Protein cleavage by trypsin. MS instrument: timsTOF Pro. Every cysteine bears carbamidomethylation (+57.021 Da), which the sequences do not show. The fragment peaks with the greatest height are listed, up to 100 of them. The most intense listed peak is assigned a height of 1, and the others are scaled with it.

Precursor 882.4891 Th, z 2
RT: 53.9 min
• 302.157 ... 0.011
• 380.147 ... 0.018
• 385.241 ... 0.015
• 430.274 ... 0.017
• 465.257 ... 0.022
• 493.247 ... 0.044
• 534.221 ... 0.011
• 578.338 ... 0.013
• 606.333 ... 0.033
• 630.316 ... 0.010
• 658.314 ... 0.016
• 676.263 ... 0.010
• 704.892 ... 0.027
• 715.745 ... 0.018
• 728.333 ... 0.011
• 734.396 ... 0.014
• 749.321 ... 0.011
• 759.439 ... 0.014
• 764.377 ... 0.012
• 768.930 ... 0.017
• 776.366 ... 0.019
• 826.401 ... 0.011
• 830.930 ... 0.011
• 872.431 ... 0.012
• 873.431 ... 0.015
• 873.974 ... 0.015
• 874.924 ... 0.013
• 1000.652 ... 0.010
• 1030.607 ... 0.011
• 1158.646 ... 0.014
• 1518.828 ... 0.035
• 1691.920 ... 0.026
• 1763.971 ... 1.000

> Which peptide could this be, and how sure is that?
VQQHLQALSSELAIAR
ID confidence: very high, 99%
Other contenders: none close

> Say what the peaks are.
430.274 [y4+] | 465.257 [a4+] | 493.247 [b4+] | 578.338 [a5+] | 606.333 [b5+] | 704.892 [y13++] | 734.396 [b6+] | 759.439 [y7+] | 768.930 [y14++] | 873.974 [prec-NH3++] | 1030.607 [y10+] | 1158.646 [y11+] | 1518.828 [b14+] | 1763.971 [prec+]

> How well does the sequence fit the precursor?
A theoretical m/z of 882.4918 puts the error at -3.0 ppm.

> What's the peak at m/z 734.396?
The ion observed at m/z 734.396 is b6+. It represents the first 6 residues (VQQHLQ), charge 1+.

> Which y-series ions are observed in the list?
y4, y7, y10, y11, y13 and y14.

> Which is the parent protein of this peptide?
Moesin a (LOC110537292, A0A8C7WKM4, Oncorhynchus mykiss), residues 521 to 536; the same sequence is also encoded elsewhere (other genes: 3).